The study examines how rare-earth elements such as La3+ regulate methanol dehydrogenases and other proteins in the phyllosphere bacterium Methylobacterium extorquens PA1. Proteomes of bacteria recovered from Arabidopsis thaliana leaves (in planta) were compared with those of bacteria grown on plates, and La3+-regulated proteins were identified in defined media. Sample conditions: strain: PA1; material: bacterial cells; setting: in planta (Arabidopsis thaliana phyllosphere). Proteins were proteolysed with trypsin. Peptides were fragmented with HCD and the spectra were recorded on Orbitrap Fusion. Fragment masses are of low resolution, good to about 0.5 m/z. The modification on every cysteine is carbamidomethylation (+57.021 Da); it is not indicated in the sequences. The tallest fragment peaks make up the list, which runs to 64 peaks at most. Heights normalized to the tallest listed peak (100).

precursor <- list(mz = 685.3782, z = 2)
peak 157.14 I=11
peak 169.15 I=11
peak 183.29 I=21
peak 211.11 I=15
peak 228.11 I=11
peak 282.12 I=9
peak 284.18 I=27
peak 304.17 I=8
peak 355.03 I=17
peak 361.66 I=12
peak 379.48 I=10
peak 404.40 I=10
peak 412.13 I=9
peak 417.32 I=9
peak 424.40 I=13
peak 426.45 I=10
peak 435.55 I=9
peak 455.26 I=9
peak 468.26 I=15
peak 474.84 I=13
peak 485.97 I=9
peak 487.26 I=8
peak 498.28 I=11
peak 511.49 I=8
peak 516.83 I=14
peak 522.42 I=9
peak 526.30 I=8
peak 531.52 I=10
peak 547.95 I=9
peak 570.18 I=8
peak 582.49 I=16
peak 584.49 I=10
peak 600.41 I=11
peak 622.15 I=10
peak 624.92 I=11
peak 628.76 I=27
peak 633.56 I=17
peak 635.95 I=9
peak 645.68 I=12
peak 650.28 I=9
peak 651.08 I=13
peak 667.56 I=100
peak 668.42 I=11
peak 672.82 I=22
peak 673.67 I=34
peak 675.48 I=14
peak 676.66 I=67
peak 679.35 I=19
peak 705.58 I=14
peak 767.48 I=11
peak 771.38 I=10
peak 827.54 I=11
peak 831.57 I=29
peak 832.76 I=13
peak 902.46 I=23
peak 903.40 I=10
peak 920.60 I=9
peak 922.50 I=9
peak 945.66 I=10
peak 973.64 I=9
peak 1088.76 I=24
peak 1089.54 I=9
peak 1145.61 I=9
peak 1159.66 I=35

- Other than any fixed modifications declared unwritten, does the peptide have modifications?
  None to report.

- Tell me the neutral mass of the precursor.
  It comes to 1368.742 Da, via (m/z − 1.00728) × 2.

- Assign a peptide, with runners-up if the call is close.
  LPADAAFPAVLER (99%)

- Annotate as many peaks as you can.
  157.14  y1-H2O
183.29  a2
211.11  b2
282.12  b3
304.17  y2
417.32  y3
468.26  b5
487.26  y9²⁺
498.28  y4-H2O
676.66  precursor-H2O²⁺
831.57  y7
832.76  y7 13C
902.46  y8
903.40  y8 13C
973.64  y9
1088.76  y10
1159.66  y11

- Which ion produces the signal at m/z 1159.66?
  The m/z 1159.66 peak is y11, meaning the last 11 residues (ADAAFPAVLER), charge 1+.

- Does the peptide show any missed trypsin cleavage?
  None.

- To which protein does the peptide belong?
  Arylesterase (KEC54_22475, A0AAX3WF62), residues 42 to 54 (shared; other genes: 2).

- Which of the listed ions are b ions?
  b2, b3 and b5.